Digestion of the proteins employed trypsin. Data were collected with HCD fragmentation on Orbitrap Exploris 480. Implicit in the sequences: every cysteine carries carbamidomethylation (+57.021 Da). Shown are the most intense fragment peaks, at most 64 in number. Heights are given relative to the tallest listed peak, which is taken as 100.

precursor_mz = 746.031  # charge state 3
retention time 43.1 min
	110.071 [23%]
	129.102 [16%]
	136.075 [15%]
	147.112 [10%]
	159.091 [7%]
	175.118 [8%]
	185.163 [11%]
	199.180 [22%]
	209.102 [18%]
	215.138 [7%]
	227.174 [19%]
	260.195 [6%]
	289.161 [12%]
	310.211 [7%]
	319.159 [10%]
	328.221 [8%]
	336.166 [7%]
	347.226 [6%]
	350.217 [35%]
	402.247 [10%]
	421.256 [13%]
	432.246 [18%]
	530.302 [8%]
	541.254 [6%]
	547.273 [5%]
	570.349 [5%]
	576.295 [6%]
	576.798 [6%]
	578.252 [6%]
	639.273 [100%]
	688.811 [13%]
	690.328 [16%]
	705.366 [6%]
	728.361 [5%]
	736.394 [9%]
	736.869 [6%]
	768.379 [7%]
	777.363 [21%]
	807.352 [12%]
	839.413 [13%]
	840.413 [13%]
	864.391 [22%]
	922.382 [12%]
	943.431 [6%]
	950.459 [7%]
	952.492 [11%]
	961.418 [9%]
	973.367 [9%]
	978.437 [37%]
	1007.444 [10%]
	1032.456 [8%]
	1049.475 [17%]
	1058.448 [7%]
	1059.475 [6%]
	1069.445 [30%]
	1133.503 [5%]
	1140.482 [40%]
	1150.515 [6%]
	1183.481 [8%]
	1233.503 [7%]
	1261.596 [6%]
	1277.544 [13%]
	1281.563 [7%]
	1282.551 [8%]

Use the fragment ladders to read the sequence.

The precursor appears at m/z 746.031 with charge 3+; its neutral mass is 2235.071 Da.

y-ion ladder, read starting at the C-terminus, from H2O plus a proton (19.018):
y1 175.118: +156.100 = R
y2 289.161: +114.043 = N
y3 402.247: +113.086 = L/I
y4 530.302: +128.055 = Q
y5 690.328: +160.026 = C(+57.02)
y6 777.363: +87.035 = S
y7 864.391: +87.028 = S
y8 978.437: +114.046 = N
y9 1049.475: +71.038 = A
y10 1150.515: +101.040 = T
Mass difference, last y ion to MH+: 1085.56 = an open gap

Beginning at a proton (1.007), read the b ions from the N-terminus:
b2 227.174: +226.167 = tentatively L/I + L/I
b3 328.221: +101.047 = T
b5 570.349: +242.128 = possibly E + L/I, or K + N

Given the precursor mass, the b ion at 570.349 and the y ion at 1150.515 break bonds that are 516.22 apart: an open gap

These singly charged ions give only part of the sequence: [gap 226.167]T[gap 242.128][gap 516.22]TANSSCQLNR. L = Leu or Ile.

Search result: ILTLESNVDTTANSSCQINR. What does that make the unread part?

226.167 = IL (calculated 226.168)
242.128 = LE (calculated 242.127)
516.22 = SNVDT (calculated 516.218)
Whole peptide: calculated 2235.080 Da, measured 2235.071.

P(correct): 0.99
Fragment matches:
y1: 175.118
y2: 289.161
y3: 402.247
y4: 530.302
y5: 690.328
y6: 777.363
y7: 864.391
y8: 978.437
y9: 1049.475
y10: 1150.515
b2: 227.174
b3: 328.221
b5: 570.349
y8-NH3: 961.418
y9-NH3: 1032.456
y10-NH3: 1133.503
b3-H2O: 310.211
a2: 199.180